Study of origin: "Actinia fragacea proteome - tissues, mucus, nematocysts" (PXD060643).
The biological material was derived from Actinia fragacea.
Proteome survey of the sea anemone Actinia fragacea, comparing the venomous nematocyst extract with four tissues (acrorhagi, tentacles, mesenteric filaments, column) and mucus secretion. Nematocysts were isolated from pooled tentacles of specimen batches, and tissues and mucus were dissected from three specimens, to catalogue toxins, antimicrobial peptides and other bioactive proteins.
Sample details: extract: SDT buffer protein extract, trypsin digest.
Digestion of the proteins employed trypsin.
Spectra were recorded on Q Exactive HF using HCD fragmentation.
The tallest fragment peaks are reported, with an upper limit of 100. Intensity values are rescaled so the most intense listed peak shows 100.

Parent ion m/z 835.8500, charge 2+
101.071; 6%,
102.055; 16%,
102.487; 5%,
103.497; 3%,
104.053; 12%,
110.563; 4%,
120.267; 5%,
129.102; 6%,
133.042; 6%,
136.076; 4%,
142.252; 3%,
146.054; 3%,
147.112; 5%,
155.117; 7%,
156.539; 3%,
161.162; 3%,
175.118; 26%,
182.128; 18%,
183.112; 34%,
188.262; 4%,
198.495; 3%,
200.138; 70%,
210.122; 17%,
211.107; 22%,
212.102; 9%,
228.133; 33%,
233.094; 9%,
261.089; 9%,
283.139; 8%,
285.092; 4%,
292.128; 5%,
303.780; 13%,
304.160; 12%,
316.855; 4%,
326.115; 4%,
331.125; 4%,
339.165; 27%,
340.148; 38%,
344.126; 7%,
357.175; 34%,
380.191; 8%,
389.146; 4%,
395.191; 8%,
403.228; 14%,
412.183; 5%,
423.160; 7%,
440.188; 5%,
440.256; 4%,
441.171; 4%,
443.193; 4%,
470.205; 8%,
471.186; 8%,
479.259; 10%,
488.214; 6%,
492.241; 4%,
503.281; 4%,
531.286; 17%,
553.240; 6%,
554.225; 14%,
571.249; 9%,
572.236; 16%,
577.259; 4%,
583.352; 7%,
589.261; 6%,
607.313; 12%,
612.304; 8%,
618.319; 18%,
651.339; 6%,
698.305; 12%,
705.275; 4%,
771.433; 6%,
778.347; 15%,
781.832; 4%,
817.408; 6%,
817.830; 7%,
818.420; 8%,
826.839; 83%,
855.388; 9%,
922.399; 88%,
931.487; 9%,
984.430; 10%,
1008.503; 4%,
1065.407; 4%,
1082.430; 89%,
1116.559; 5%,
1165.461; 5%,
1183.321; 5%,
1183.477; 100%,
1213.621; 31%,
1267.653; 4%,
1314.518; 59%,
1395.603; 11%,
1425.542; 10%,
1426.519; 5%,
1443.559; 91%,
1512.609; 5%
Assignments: 175.118 y1 +R, 304.160 y2 +E, 403.228 y3 +V, 531.286 y5 +GA, 618.319 y6 +S, 778.347 y7 +C[+57.0215], 922.399 y9 +SG, 1082.430 y10 +C[+57.0215], 1183.477 y11 +T, 1314.518 y12 +M, 1443.559 y13 +E, 228.133 b2 +QV, 357.175 b3 +E, 488.214 b4 +M, 589.261 b5 +T, 1065.407 y10-NH3, 1165.461 y11-H2O, 1425.542 y13-H2O, 210.122 b2-H2O, 211.107 b2-NH3, 339.165 b3-H2O, 340.148 b3-NH3, 470.205 b4-H2O, 471.186 b4-NH3, 571.249 b5-H2O, 572.236 b5-NH3, 101.071 a1, 200.138 a2, 826.839 p-H2O^2, 233.094 MT internal, 261.089 EM internal, 102.055 Imm-E, 104.053 Imm-M, 133.042 Imm-C(cam)
Assignment: QVEMTC[+57.0215]SGC[+57.0215]SGAVER, high
PTMs: carbamidomethylation on C6 and carbamidomethylation on C9
Molecular formula: C63H107N21O26S3
Calculated mass: 1669.6858 Da
Precursor error: -0.2 ppm
Intensity explained: 69%
Cleavages seen: 11 of 14
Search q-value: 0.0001
Protein match: Copper transport protein ATOX1 (LOC116308773, A0A6P8J5W7)
Position in protein: 8-22
Specificity: one end was not made by the enzyme
Residues the ladder does not order: Q1-V2, S7-G8, G11-A12